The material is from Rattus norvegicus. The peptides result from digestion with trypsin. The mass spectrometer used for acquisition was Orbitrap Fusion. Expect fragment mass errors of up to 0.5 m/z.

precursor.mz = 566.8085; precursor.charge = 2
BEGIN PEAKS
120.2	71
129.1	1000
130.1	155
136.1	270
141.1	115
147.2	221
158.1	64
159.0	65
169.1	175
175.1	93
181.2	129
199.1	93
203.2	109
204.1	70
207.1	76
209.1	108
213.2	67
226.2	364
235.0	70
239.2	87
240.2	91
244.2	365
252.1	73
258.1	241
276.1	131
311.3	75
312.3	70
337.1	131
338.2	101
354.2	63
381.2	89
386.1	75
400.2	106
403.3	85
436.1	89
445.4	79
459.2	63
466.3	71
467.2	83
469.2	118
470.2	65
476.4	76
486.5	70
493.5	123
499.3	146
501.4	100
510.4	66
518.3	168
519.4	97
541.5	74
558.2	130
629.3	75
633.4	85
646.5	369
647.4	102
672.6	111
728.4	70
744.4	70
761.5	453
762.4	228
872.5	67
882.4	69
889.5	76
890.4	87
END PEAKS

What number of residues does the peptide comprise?
It contains 9 residues.

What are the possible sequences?
ENKDFVRPK (99%)

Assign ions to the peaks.
| m/z | ion |
|---|---|
| 120.2 | imm(F) |
| 129.1 | y_1-H2O+ |
| 147.2 | y_1+ |
| 226.2 | b_2-H2O+ or y_2-H2O+ |
| 244.2 | y_2+ or b_2+ |
| 354.2 | b_3-H2O+ |
| 381.2 | y_6++ |
| 400.2 | y_3+ |
| 459.2 | a_4+ |
| 469.2 | b_4-H2O+ |
| 499.3 | y_4+ |
| 558.2 | precursor-H2O++ |
| 629.3 | y_5-NH3+ |
| 646.5 | y_5+ |
| 647.4 | y_5+ isotope |
| 744.4 | y_6-NH3+ |
| 761.5 | y_6+ |
| 762.4 | y_6+ isotope |